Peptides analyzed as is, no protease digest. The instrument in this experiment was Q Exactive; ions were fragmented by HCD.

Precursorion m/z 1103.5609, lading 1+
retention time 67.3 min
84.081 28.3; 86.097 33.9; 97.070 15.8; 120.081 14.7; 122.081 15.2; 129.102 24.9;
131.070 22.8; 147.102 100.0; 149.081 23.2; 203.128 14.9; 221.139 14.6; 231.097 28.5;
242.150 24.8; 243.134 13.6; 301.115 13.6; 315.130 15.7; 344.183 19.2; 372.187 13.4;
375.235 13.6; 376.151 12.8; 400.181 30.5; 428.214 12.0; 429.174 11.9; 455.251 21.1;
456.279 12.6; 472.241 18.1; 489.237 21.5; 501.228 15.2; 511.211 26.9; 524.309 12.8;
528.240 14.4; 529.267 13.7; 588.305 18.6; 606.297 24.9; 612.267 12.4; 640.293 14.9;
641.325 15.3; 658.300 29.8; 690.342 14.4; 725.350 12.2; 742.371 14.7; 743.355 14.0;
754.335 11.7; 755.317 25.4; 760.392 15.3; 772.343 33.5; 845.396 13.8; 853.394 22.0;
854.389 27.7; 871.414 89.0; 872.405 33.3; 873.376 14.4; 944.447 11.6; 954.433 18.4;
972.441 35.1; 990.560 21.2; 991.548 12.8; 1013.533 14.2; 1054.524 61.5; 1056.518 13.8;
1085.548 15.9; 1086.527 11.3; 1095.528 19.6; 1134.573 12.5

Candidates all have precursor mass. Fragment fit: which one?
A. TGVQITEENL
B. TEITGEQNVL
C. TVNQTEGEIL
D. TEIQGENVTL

Option: D; peptide: TEIQGENVTL.

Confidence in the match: confident
Matched peaks: 86.097 -> L/I immonium, 231.097 -> b2+, 301.115 -> int GEN, 315.130 -> int QGE, 344.183 -> b3+, 400.181 -> int GENV, 428.214 -> int EIQG, 429.174 -> int QGEN, 472.241 -> b4+, 529.267 -> b5+, 640.293 -> b6-H2O+, 658.300 -> b6+, 742.371 -> y7-H2O+, 743.355 -> y7-NH3+, 754.335 -> b7-H2O+, 755.317 -> b7-NH3+, 760.392 -> y7+, 772.343 -> b7+, 853.394 -> b8-H2O+, 854.389 -> b8-NH3+, 871.414 -> b8+, 1085.548 -> precursor-H2O+, 1086.527 -> precursor-NH3+